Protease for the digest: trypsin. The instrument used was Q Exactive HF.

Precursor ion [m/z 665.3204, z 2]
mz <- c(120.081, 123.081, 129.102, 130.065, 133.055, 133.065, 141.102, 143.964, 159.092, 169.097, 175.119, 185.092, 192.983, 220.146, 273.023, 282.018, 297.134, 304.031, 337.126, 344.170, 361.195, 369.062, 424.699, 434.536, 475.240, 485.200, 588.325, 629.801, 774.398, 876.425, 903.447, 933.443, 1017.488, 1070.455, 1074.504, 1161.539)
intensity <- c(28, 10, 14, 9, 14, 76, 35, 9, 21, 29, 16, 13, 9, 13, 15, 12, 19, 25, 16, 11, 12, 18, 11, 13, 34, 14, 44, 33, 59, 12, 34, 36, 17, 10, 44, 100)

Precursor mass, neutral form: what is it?
Using (m/z − 1.00728) × 2, the mass is 1328.626 Da.

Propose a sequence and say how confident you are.
#1 APSGNEWINWR 99%

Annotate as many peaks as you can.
[(141.10, "a2"), (159.09, "immonium W"), (169.10, "b2"), (175.12, "y1"), (185.09, "int PS"), (344.17, "y2-NH3"), (361.20, "y2"), (475.24, "y3"), (485.20, "int PSGNE"), (588.33, "y4"), (629.80, "y10++"), (774.40, "y5"), (903.45, "y6"), (1017.49, "y7"), (1074.50, "y8"), (1161.54, "y9")]

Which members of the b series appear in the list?
b2.

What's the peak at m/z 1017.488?
It is y7 at m/z 1017.488: the last 7 residues (NEWINWR), charge 1+.

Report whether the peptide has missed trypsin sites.
No site was missed.

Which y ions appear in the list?
y1, y2, y3, y4, y5, y6, y7, y8, y9 and y10.